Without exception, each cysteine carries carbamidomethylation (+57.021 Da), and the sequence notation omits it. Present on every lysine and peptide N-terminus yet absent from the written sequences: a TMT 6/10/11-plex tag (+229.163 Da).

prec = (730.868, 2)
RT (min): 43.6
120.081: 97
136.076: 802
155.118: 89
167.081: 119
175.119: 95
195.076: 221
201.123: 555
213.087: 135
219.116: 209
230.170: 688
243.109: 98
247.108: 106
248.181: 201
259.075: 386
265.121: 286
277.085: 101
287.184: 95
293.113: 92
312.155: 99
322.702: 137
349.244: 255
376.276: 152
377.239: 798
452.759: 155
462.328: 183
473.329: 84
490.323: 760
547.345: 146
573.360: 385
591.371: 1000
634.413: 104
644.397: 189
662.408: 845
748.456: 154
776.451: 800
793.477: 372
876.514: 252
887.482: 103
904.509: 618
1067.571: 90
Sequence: FITANQYEM[+15.9949]V
Confidence in the match: confident, 99%
PTMs: oxidation on M9 | Formula: C63[13C]4H102N13[15N]O20S | Monoisotopic mass: 1459.7220 Da | Explained intensity: 80% | Backbone bonds with an ion: 8 of 9 | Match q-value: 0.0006 | Source protein: Tetraspanin (Tspan7, A0A9K3Y7X8) | Position in protein: 240-249 | Observed mass: 1459.721 Da
Fragment matches: 120.081: imm F | 136.076: imm Y | 201.123: y2-CH4SO | 230.170: intact tag | 243.109: internal-NQ | 259.075: internal-EM[+15.9949]-H2O | 265.121: y2 | 277.085: internal-EM[+15.9949] | 293.113: internal-YE | 349.244: a1 | 377.239: b1 | 462.328: a2 | 490.323: b2 | 573.360: b3-H2O | 591.371: b3 | 634.413: a4 | 644.397: b4-H2O | 662.408: b4 | 748.456: a5 | 776.451: b5 | 876.514: a6 | 887.482: b6-NH3 | 904.509: b6 | 1067.571: b7

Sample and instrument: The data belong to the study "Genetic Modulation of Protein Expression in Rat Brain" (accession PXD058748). The analysed material came from Rattus norvegicus. Sample conditions: material: whole brain. Peptides were produced with trypsin as the protease. The fragmentation method was HCD, and the measurements were made on Orbitrap Fusion.